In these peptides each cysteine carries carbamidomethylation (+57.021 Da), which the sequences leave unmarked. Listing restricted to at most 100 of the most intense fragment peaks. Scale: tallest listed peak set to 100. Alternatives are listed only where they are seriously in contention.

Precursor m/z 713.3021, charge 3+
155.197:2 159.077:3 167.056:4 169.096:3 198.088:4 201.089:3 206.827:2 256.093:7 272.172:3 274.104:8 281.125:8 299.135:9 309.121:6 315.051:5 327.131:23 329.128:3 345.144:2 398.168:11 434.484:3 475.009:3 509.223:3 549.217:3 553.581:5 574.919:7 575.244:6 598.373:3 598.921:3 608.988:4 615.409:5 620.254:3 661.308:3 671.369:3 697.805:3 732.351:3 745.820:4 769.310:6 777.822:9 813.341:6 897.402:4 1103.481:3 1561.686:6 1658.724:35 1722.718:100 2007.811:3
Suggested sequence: EGSAAPACGYASM(ox)HAEQQEK (prob. 90%)
Monoisotopic mass: 2136.8841 Da | Mass error: +0.2 ppm | Cleavages seen: 9 of 19 | Residues the ladder does not order: E1-S3, G9-A11, S12-H14, E16-K20
Marked peaks: 1722.718 [y15+]; 1658.724 [y15-CH4SO+]; 327.131 [b4-H2O+]; 398.168 [b5-H2O+]; 777.822 [y13++]; 274.104 [b3+]; 256.093 [b3-H2O+]; 813.341 [y14++]; 769.310 [y13-NH3++]; 745.820 [y13-CH4SO++]; 620.254 [int PACGYA]; 697.805 [y12++]; 1103.481 [y9+]; 329.128 [int PAC]; 661.308 [y5+]; 549.217 [int PACGY]; 732.351 [y6+]; 159.077 [a2+]; 169.096 [int AP]; 345.144 [b4+]

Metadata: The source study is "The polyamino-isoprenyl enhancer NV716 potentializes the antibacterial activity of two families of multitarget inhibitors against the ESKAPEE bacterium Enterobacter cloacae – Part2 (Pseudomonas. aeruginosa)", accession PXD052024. The biological source of the sample is Pseudomonas aeruginosa BWHPSA046. Experimental condition: strain: PAO1; material: total cell lysate; extract: streptavidin enrichment of desthiobiotin-clicked proteins. Cleavage enzyme: trypsin. Run on Q Exactive Plus. Multiply charged fragments may be listed at their singly charged m/z, since the data were charge-deconvoluted.